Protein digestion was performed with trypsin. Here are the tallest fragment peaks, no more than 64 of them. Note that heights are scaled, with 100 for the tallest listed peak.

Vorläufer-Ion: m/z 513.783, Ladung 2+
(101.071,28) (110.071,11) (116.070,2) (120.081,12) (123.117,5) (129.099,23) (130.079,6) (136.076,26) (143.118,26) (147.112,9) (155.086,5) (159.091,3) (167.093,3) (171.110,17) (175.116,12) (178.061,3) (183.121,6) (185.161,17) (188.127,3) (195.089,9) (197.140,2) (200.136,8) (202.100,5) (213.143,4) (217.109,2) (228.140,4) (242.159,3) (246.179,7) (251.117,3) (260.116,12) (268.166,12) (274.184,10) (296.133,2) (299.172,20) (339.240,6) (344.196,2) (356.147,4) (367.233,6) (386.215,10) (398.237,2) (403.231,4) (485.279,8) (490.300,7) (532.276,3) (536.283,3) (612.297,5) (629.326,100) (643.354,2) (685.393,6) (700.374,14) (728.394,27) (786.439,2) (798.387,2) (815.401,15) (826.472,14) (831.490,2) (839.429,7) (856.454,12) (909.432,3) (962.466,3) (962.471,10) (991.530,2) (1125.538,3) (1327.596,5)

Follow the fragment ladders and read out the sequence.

Precursor (2+) at m/z 513.783: neutral mass 1025.551 Da.

For the y series, read from the C-terminus and start from water plus a proton (19.018):
y1 175.116: +156.098 = R
y2 274.184: +99.068 = V
y3 403.231: +129.047 = E
y4 532.276: +129.045 = E
y5 629.326: +97.050 = P
y6 728.394: +99.068 = V
y7 856.454: +128.060 = Q
From: last y ion; to: whole peptide (MH+); difference: 170.10 = perhaps A + V, or G + L/I (order unknown)

Reading from the N-terminal end, the b series starts at a proton (1.007):
b2 171.110: +170.103 = perhaps A + V, or G + L/I (order unknown)
b3 299.172: +128.062 = Q
b4 398.237: +99.065 = V

Together the steps give [170.103 Da]QVPEEVR, with each open stretch written as its mass.

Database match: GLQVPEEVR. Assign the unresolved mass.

170.103 Da is GL, whose residues add up to 170.106.
Calculated mass 1025.551 Da; observed 1025.551 Da.

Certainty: 0.99
Marked peaks: 629.326 [y5]; 101.071 [Imm-Q]; 728.394 [y6]; 143.118 [a2]; 299.172 [b3]; 171.110 [b2]; 175.116 [y1]; 856.454 [y7]; 274.184 [y2]; 485.279 [y8^2+]; 839.429 [y7-NH3]; 612.297 [y5-NH3]; 403.231 [y3]; 356.147 [internal PEE]; 532.276 [y4]; 398.237 [b4]